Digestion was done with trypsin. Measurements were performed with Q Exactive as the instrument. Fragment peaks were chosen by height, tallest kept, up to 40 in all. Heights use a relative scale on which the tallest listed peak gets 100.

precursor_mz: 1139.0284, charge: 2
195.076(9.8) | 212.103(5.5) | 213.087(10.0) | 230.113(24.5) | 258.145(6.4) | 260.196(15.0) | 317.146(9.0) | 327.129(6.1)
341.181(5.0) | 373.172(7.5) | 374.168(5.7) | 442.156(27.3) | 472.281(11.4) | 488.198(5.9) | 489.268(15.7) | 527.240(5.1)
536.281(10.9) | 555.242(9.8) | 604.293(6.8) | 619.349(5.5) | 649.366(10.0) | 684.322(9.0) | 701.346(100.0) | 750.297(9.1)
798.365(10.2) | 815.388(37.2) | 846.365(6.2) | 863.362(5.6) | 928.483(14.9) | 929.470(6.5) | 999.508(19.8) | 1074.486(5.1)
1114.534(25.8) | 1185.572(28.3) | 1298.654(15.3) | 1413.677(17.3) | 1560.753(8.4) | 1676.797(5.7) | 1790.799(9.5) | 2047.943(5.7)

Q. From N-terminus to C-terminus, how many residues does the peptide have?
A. The peptide is 21 residues long.

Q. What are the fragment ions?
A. y2 +IK at 260.196, y4 +ND at 489.268, y5 +D at 604.293, y6 +P at 701.346, y7 +N at 815.388, y9 +AL at 999.508, y10 +D at 1114.534, y11 +A at 1185.572, y12 +L at 1298.654, y13 +D at 1413.677, y14 +F at 1560.753, y16 +DD at 1790.799, y19 +SGL at 2047.943, b2 +TQ at 230.113, b3 +S at 317.146, b4 +G at 374.168, y6-NH3 at 684.322, y7-NH3 at 798.365, b2-H2O at 212.103, b2-NH3 at 213.087, b8-H2O at 846.365, internal SGL at 258.145, internal NPD at 327.129, internal SGLD at 373.172, internal PDND at 442.156, internal PDNDI at 555.242

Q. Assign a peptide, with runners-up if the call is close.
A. {"TQSGLDDFDLADALNPDNDIK": "99%"}

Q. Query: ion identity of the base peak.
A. That peak, m/z 701.346, is y6: the last 6 residues (PDNDIK), charge 1+.

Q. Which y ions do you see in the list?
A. y2, y4, y5, y6, y7, y9, y10, y11, y12, y13, y14, y16 and y19.

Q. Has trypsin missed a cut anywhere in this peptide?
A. None.

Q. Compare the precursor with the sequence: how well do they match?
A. The error is -1.0 ppm, given a calculated m/z of 1139.0295.